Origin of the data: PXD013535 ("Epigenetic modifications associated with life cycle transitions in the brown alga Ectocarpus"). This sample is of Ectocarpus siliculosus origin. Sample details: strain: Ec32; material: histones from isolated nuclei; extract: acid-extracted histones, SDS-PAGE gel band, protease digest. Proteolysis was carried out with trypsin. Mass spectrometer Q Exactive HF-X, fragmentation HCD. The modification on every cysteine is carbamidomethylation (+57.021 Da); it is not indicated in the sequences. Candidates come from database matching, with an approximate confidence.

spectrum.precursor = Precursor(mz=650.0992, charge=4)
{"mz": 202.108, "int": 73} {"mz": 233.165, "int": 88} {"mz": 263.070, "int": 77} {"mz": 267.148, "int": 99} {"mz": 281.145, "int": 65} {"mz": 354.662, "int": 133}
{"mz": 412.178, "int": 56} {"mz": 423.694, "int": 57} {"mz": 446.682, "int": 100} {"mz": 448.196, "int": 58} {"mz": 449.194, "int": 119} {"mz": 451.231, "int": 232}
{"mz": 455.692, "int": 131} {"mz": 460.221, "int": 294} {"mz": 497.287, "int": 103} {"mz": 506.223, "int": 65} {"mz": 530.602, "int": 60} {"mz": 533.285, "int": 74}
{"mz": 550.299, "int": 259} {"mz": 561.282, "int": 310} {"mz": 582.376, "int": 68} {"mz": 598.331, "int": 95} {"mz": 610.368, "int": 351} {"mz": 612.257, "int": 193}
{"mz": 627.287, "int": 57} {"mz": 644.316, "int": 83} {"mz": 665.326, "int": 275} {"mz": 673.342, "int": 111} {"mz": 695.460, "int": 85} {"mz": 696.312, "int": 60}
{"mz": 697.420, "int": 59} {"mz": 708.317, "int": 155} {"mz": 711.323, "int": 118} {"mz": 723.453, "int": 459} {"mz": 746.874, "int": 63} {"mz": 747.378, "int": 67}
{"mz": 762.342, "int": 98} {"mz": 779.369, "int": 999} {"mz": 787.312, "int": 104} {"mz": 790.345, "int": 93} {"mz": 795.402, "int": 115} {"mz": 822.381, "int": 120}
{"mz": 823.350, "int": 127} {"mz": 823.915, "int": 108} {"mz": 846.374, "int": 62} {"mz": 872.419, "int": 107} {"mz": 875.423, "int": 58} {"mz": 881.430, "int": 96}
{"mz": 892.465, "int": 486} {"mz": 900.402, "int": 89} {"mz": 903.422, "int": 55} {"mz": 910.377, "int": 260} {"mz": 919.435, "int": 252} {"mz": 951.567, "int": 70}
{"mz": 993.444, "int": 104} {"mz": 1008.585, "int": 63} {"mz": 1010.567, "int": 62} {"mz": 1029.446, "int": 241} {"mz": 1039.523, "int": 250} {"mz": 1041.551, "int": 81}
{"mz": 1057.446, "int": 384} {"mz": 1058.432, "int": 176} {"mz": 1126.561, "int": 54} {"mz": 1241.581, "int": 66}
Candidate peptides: {"SGRPVILIDGPFGDYEALVKEGHK": "90%"}
Molecular formula: C118H185N31O35
Precursor mass error: +1.1 ppm
Matched intensity: 23%
Bonds covered: 10 of 23
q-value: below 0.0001
Taxon: Ectocarpus siliculosus
Precursor neutral mass: 2596.368 Da
Order taken from the database: S1-V5, G13-Y15, E16-V19, K20-K24
Labelled peaks: y2-17 = 267.148 | b5 = 497.287 | y14^3 = 530.602 | a6 = 582.376 | y5 = 598.331 | b6 = 610.368 | y12^2 = 673.342 | a7 = 695.460 | b7 = 723.453 | y13^2 = 746.874 | y13^2 13C = 747.378 | y14^2 = 795.402 | y15^2 = 823.915 | y16-18^2 = 872.419 | y16^2 = 881.430 | b9 = 951.567 | b10 = 1008.585 | y9 = 1010.567